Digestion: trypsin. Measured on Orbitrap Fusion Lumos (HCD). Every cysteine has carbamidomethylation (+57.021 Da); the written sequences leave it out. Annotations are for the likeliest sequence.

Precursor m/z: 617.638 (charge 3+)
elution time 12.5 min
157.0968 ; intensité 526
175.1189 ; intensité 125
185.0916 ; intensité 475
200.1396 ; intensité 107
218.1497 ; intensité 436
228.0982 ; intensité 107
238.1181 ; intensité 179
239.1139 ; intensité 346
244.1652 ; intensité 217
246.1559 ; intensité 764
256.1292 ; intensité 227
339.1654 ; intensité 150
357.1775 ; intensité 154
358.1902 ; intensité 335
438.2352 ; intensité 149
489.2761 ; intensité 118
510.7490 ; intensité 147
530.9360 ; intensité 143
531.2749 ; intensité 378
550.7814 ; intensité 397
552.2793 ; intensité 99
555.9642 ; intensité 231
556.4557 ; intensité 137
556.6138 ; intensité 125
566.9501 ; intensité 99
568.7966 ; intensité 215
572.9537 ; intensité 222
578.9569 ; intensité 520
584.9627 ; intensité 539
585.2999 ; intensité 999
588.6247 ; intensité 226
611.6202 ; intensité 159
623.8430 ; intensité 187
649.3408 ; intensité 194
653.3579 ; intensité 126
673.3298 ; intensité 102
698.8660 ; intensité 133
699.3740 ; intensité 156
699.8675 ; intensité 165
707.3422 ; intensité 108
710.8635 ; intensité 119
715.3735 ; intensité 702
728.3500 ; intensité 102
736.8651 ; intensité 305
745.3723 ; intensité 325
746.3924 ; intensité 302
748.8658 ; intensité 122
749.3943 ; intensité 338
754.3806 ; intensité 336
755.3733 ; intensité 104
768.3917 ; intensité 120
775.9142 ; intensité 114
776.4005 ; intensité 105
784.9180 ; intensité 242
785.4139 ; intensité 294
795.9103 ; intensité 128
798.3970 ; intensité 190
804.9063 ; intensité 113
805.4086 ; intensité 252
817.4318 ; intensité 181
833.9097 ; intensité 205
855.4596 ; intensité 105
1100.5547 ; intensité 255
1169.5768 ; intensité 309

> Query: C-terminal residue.
Lysine (K)

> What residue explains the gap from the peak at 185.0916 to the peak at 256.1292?
Measured gap 71.0376 versus residue mass 71.0371: a match to alanine (A).

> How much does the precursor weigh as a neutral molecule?
1849.892 Da; that is (m/z − 1.00728) times 3.

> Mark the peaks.
218.1497 -> y2 +AK, 531.2749 -> y5 +PSE, 746.3924 -> y7 +KS, 817.4318 -> y8 +A, 1100.5547 -> y11 +PGE, 550.7814 -> y11++, 798.3970 -> y15++, 833.9097 -> y16++ +A, 588.6247 -> y17+++ +P, 185.0916 -> b2 +SP, 256.1292 -> b3 +A, 357.1775 -> b4 +T, 200.1396 -> y2-H2O, 1169.5768 -> y12-H3PO4, 585.2999 -> y12-H3PO4++, 649.3408 -> y13-H3PO4++, 698.8660 -> y14-H3PO4++, 749.3943 -> y15-H3PO4++, 784.9180 -> y16-H3PO4++, 238.1181 -> b3-H2O, 339.1654 -> b4-H2O, 438.2352 -> b5-H2O, 653.3579 -> b7-H3PO4, 768.3917 -> b16-H3PO4++, 157.0968 -> a2, 611.6202 -> precursor-H2O+++, 699.3740 -> y14-H3PO4++ M+1, 785.4139 -> y16-H3PO4++ M+1

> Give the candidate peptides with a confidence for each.
SPATVKS[+79.9663]PGEAKSPSEAK 0.99